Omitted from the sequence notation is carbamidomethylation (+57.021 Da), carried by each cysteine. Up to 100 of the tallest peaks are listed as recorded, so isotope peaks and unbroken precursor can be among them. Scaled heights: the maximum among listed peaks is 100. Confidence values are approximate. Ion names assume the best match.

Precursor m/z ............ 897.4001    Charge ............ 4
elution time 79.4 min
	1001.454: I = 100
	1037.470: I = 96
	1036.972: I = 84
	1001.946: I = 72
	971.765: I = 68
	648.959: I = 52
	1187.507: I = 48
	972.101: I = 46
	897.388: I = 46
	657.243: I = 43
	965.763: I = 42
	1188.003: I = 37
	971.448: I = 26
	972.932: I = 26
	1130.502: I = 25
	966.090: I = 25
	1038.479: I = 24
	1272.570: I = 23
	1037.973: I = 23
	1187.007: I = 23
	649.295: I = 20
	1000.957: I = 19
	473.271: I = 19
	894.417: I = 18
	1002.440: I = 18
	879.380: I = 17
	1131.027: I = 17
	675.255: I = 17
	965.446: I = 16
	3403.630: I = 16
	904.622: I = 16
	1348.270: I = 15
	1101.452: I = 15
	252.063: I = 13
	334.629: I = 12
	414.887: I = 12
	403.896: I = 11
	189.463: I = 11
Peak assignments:
- y19++, 1001.45
- y20++ isotope, 1037.47
- y20++, 1036.97
- y18+++, 648.96
- y23++ isotope, 1187.51
- parent++++, 897.39
- b8-H2O, 657.24
- y23++ 2nd isotope, 1188.00
- y29+++, 971.45
- y18++, 972.93
- y20++ 3rd isotope, 1038.48
- y20++ 2nd isotope, 1037.97
- y23++, 1187.01
- y18+++ isotope, 649.30
- y5, 473.27
- b8, 675.26
- b13, 1101.45
Best candidate: SGGGTGEEPGSQGLNGEAGPEDSTRETPSQEN[+0.9840]GPTAK (55%)
Precursor neutral mass: 3585.571 Da

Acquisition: Sampled organism(s): Homo sapiens. Conditions of this sample: material: colorectal tissue, microdissected cells (FFPE); clinical group: cancer. The protease used was trypsin. How were the ions fragmented? By HCD.